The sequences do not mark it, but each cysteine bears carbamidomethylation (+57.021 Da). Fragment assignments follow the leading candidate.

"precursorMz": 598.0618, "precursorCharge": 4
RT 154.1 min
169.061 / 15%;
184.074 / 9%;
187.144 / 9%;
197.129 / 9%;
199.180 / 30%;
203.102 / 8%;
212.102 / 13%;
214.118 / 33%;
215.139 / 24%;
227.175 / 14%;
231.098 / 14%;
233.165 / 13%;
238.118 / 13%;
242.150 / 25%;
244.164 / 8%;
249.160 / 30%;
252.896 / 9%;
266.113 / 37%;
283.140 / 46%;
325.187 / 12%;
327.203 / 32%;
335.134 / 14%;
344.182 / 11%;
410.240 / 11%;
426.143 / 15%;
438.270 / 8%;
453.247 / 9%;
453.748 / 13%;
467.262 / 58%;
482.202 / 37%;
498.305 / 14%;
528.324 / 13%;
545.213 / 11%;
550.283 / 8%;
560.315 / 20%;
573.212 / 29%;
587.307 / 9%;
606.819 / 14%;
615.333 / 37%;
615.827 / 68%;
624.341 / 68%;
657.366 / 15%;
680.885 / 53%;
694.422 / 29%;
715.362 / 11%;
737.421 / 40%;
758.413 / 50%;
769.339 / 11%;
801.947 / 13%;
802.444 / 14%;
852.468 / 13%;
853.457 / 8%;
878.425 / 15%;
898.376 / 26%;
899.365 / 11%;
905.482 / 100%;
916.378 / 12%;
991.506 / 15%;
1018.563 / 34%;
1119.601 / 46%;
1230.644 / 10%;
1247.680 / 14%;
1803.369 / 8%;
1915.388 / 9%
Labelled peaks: y(2) (244.164), y(4) (528.324), y(5) (657.366), y(6) (758.413), y(7) (905.482), y(7)^2+ (453.247), y(8) (1018.563), y(9) (1119.601), y(9)^2+ (560.315), y(10) (1247.680), y(10)^2+ (624.341), y(11)^2+ (680.885), y(12)^2+ (737.421), y(13)^2+ (801.947), y(14)^2+ (852.468), b(2) (169.061), b(3) (266.113), b(4) (426.143), b(5) (573.212), b(8) (916.378), y(10)-NH3 (1230.644), y(10)-H2O^2+ (615.333), y(10)-NH3^2+ (615.827), b(7)-H2O (769.339), b(8)-H2O (898.376), b(8)-NH3 (899.365), a(3) (238.118), a(5) (545.213), internal LT-CO (187.144), internal LT-H2O (197.129), internal LI-CO (199.180), internal TE-CO (203.102), internal LT (215.139), internal LI (227.175), internal TE (231.098), internal IQ (242.150), internal LTE (344.182), y(13)^2+ isotope (802.444)
Sequence: (pyro)-QGPCFLTELIQTIFTEQRPK - confident
Chemical formula: C108H169N27O32S | Monoisotopic mass: 2388.2148 Da | Precursor error: +1.4 ppm | Cleavages seen: 16 of 19 | From protein: Vitellogenin (NEMVEDRAFT_v1g205229, A7S177) | Protein positions: 420-439 | Organism: Nematostella vectensis | Neutral mass: 2388.218 Da

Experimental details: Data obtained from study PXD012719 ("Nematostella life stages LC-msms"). The sample originates from Nematostella vectensis. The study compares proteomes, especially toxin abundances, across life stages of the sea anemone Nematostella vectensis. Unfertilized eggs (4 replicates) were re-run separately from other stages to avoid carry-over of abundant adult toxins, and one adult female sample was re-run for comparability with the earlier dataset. Proteins were digested with trypsin. Instrument used: Q Exactive. Fragmentation used: HCD.